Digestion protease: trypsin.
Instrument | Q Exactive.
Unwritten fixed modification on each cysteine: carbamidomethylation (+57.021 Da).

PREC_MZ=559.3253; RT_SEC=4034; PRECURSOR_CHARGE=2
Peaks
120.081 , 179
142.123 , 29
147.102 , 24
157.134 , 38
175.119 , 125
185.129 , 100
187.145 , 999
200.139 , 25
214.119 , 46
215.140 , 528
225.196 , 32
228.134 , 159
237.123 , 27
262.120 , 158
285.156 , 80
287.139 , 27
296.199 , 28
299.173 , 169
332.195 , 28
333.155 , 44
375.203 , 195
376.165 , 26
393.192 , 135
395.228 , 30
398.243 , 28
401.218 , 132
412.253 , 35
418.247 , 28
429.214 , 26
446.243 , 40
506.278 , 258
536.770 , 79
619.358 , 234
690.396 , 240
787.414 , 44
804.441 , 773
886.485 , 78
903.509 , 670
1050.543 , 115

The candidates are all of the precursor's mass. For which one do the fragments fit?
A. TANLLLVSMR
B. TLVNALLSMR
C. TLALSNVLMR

Which one? B, TLVNALLSMR.

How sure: firm, 99%
Peak identities:
187.15  a2
804.44  y7
903.51  y8
215.14  b2
506.28  y4
690.40  y6
619.36  y5
299.17  NAL internal
393.19  y3
175.12  y1
185.13  AL internal
285.16  VNA internal
886.49  y8-NH3
214.12  VN internal
787.41  y7-NH3
157.13  AL-CO internal
296.20  b3-H2O
398.24  LVNA internal
376.17  y3-NH3